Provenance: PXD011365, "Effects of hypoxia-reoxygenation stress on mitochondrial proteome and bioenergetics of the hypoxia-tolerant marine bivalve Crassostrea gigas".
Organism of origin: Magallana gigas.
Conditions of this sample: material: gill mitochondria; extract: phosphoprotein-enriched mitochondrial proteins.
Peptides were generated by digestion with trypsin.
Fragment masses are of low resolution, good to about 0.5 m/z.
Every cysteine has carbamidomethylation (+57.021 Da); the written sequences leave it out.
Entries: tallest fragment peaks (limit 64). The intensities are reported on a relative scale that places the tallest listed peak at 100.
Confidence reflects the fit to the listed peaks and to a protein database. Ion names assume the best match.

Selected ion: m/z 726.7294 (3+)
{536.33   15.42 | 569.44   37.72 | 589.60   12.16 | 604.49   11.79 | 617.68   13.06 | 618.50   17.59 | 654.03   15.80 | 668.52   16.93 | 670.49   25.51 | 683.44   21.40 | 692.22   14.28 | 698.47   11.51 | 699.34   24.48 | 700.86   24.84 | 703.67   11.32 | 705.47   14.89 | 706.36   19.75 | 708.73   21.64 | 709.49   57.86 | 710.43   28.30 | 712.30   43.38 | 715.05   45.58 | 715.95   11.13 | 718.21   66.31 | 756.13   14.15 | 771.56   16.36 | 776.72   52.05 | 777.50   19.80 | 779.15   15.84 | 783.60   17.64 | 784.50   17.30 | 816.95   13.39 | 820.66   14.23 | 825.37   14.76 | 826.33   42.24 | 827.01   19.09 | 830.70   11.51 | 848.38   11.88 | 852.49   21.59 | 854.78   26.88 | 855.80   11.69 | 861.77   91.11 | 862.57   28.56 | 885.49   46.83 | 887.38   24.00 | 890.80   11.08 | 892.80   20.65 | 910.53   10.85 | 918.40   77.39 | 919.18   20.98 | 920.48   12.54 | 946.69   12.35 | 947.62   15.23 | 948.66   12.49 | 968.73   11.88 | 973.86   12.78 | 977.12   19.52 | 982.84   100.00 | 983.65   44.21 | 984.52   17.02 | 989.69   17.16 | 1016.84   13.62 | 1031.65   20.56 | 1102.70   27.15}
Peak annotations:
mz,ion
589.60,y11^2
668.52,y13^2 +TG
712.30,y14^2 +S
776.72,y15^2 +E
861.77,y17^2 +AV
918.40,y18^2 +I
982.84,y19^2 +E
1016.84,b20^2
826.33,y16^2 or b16^2
Potential peptides:
* TLEIAVESTGSLQLHAPGLNK - near certain, 99%
Mods: none | Chemical formula: C95H160N26O32 | Calculated monoisotopic mass: 2177.1692 Da | Precursor error: -1.3 ppm | Neutral mass: 2177.166 Da | Residues whose order the peaks leave open: T1-L2, A5-V6, T9-G10, S11-N20